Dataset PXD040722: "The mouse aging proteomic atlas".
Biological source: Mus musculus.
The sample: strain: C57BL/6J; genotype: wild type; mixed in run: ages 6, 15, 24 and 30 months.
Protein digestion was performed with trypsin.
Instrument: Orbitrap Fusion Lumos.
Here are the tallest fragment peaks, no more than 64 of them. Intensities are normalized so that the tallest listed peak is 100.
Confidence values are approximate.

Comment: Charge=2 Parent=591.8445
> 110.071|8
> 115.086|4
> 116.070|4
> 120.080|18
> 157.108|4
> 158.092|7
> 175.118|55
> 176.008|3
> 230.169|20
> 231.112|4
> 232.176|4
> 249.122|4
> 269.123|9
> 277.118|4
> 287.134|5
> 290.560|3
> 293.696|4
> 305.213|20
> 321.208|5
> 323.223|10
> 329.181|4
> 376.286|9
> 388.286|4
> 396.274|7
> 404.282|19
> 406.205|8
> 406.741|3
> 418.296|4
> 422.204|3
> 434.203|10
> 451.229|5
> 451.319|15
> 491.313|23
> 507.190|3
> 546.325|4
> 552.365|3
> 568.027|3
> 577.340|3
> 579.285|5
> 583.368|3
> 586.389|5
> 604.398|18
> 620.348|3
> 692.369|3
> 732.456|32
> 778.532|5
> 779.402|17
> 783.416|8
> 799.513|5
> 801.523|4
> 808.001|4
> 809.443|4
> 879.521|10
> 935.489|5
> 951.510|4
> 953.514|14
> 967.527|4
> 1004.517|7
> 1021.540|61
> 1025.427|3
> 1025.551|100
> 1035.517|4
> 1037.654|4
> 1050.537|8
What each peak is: {"175.118": "y1 +R", "451.229": "y3 +FE", "579.285": "y4 +Q", "692.369": "y5 +I", "779.402": "y6 +S", "404.282": "b1 +(+304.21)-V", "491.313": "b2 +S", "604.398": "b3 +I", "732.456": "b4 +Q", "879.521": "b5 +F", "157.108": "y1-H2O", "158.092": "y1-NH3", "287.134": "y2-NH3", "434.203": "y3-NH3", "586.389": "b3-H2O", "376.286": "a1", "329.181": "internal-SIQ", "120.080": "immonium F", "305.213": "intact tag"}
What it could be:
  (+304.21)-VSIQFER | 0.98
Formula: C47[13C]7H88N12[15N]2O15
Precursor error: +1.3 ppm
Bond coverage: 6 of 6
Taxon: Mus musculus
Observed mass: 1181.674 Da
Stretches of unproven order: none